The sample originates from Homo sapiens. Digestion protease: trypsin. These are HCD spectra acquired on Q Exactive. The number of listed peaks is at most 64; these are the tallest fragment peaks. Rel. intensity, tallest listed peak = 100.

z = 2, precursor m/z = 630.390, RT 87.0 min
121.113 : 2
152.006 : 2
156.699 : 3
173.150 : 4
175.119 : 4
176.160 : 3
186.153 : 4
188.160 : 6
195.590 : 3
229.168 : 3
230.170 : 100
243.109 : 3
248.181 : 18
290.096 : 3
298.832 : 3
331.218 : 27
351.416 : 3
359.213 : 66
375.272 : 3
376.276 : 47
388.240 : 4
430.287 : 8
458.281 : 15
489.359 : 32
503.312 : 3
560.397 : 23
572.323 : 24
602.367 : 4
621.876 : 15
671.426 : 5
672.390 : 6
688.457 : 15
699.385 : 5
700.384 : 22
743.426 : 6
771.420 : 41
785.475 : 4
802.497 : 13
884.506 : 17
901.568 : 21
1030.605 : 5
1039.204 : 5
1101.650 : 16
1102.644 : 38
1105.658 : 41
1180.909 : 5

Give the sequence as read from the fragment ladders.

Precursor m/z 630.390, charge 2+, neutral mass 1258.765 Da.

y ions, from the C-terminus, starting at water plus a proton (19.018):
y1 376.276: +357.258 = K(+229.16)
y2 489.359: +113.083 = L/I
y3 560.397: +71.038 = A
y4 688.457: +128.060 = Q
y5 802.497: +114.040 = N
y6 901.568: +99.071 = V
Interval from the last y ion to the full peptide (MH+): 358.20 = E with the terminal +229.16

With a proton (1.007) as the starting point, the b ladder from the N-terminus reads:
b1 359.213: +358.206 = E with the terminal +229.16
b2 458.281: +99.068 = V
b3 572.323: +114.042 = N
b4 700.384: +128.061 = Q
b5 771.420: +71.036 = A
b6 884.506: +113.086 = L/I
Subtract the last b ion from the whole peptide (MH+, less water): 357.26 = K(+229.16)

The matched peptide is [TMT6plex]-EVNQALK[TMT6plex], calculated mass 1258.765 Da. The masses do not tell L from I, so that choice is not read from the ladders.

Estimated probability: 99%
Matched peaks: 376.276 -> y1, 489.359 -> y2, 560.397 -> y3, 688.457 -> y4, 802.497 -> y5, 901.568 -> y6, 359.213 -> b1, 458.281 -> b2, 572.323 -> b3, 700.384 -> b4, 771.420 -> b5, 884.506 -> b6, 671.426 -> y4-NH3, 785.475 -> y5-NH3, 331.218 -> a1, 430.287 -> a2, 672.390 -> a4, 743.426 -> a5, 621.876 -> precursor-NH3²⁺, 243.109 -> int NQ, 230.170 -> whole tag